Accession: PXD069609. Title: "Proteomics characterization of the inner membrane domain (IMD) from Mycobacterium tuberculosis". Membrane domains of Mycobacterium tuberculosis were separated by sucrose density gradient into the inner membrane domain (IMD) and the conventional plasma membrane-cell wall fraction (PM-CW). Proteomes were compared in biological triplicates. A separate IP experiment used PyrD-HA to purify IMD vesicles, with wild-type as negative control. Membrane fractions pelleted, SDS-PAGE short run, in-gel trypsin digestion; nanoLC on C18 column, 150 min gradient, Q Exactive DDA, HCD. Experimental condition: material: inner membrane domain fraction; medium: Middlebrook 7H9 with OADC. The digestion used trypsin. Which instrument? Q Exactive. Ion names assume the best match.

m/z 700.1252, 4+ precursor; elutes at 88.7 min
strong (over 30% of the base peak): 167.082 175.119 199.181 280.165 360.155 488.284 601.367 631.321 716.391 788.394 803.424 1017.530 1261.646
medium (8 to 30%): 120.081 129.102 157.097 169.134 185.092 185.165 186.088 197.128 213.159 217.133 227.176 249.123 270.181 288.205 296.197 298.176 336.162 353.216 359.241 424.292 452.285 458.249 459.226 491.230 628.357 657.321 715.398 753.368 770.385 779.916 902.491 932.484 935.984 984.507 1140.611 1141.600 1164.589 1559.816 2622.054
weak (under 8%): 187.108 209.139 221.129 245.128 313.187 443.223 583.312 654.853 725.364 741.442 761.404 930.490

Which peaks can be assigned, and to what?
y1 +R	175.119
y2 +L	288.205
y3 +A	359.241
y4 +E	488.284
y5 +L	601.367
y6 +D	716.391
y7 +S	803.424
y8 +V	902.491
y9 +D	1017.530
y10 +F	1164.589
y11 +P	1261.646
y11^2+	631.321
y14^2+ +PSL	779.916
b2 +FT	249.123
b5 +GAN	491.230
b8 +PTV	788.394
b10 +PV	984.507
b12 +VG	1140.611
b8-H2O	770.385
a2	221.129
internal VG-CO	129.102
internal VG	157.097
internal PS-H2O	167.082
internal VP-CO	169.134
internal PS	185.092
internal AN	186.088
internal VS	187.108
internal VP	197.128
internal PF-CO	217.133
internal PF	245.128
internal PTV-H2O	280.165
internal VPV	296.197
internal PTV	298.176
internal PVVG	353.216
internal PFD	360.155
internal PVVGV	452.285
internal PFDV	459.226
internal PSLPFD	657.321
immonium F	120.081
b12 isotope	1141.600

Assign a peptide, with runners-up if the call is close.
FTGANPTVPVVGVPSLPFDVSDLEALR - 0.99

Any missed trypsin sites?
Count: 0.

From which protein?
ATPase BagB (bagB, I6Y498), residues 341 to 367.

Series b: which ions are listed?
b2, b5, b8, b10 and b12.